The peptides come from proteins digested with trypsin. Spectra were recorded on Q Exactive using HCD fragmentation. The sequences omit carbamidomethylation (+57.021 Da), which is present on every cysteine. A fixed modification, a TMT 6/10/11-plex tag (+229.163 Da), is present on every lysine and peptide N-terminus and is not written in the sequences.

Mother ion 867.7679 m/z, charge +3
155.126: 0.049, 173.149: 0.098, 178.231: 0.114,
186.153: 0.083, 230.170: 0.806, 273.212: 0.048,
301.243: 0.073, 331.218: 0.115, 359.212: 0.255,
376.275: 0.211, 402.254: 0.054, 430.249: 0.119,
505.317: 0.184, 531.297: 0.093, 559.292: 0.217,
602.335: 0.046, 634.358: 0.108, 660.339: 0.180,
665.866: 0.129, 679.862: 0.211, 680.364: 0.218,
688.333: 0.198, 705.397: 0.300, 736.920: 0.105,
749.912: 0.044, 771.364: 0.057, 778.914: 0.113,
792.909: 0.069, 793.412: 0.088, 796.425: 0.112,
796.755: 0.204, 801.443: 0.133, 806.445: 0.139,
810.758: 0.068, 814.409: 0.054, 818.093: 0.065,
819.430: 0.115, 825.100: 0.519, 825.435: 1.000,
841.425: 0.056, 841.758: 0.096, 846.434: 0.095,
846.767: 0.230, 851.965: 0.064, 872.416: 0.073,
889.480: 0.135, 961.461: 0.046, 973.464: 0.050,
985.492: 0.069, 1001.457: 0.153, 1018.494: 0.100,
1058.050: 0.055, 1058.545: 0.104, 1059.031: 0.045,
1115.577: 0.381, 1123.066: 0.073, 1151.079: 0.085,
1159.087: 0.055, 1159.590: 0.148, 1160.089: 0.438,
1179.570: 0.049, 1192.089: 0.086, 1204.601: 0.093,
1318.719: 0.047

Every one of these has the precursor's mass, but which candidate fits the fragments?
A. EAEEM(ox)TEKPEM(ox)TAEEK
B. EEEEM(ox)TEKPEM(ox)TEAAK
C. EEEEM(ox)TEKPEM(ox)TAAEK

A. Count of matched b and y ions: 10 for A, 2 for B and 3 for C.

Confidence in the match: firm
Identified fragments:
y(1)	376.28
y(2)	505.32
y(3)	634.36
y(4)	705.40
y(5)	806.45
y(8)	1179.57
b(1)	359.21
b(2)	430.25
b(3)	559.29
b(4)	688.33
y(6)-CH4SO	889.48
y(8)-CH4SO	1115.58
b(6)-CH4SO	872.42
b(7)-CH4SO	1001.46
a(1)	331.22
a(2)	402.25
a(3)	531.30
a(4)	660.34
precursor-CH4SO^3	846.43
tag ion	230.17
precursor-CH4SO^3+i	846.77